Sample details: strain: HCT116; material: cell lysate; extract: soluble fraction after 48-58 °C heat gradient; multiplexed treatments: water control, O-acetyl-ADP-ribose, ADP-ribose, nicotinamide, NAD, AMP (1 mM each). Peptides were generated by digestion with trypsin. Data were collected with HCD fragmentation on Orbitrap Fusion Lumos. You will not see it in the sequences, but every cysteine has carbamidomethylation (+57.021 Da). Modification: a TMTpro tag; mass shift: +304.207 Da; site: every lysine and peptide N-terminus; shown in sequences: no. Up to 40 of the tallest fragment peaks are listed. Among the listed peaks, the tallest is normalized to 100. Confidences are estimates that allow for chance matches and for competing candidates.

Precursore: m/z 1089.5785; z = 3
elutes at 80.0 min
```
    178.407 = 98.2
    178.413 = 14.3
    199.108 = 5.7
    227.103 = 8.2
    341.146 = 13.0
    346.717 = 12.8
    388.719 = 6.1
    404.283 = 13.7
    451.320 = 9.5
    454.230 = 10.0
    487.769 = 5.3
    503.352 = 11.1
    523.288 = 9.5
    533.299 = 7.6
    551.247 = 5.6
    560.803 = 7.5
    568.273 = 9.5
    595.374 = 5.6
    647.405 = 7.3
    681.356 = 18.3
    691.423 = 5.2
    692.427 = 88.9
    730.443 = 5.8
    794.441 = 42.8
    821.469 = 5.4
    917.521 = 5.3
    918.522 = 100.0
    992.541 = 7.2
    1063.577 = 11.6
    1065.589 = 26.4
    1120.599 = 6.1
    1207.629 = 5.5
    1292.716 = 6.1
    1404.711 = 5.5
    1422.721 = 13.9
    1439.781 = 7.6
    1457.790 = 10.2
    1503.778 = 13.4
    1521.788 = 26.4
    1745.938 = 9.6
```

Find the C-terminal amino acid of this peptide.
Lysine, i.e. K.

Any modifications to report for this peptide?
Modified: yes (oxidation on M5).

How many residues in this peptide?
27 residues.

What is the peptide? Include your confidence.
VVGSM(ox)PTAGSAGSVPENLNLFPEPGSK
Match confidence: very strong
Lower-ranked matches: nothing close

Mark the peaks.
451.320 (y1), 595.374 (y3), 692.427 (y4), 346.717 (y4^2+), 821.469 (y5), 918.522 (y6), 1065.589 (y7), 533.299 (y7^2+), 1292.716 (y9), 1745.938 (y13), 404.283 (b1), 503.352 (b2), 647.405 (b4), 794.441 (b5), 992.541 (b7), 1063.577 (b8), 1120.599 (b9), 1207.629 (b10), 1422.721 (b13), 1521.788 (b14), 730.443 (b5-CH4SO), 1404.711 (b13-H2O), 1457.790 (b14-CH4SO), 1503.778 (b14-H2O), 199.108 (internal PT), 227.103 (internal PE), 341.146 (internal PEN), 454.230 (internal PENL), 568.273 (internal PENLN), 681.356 (internal PENLNL)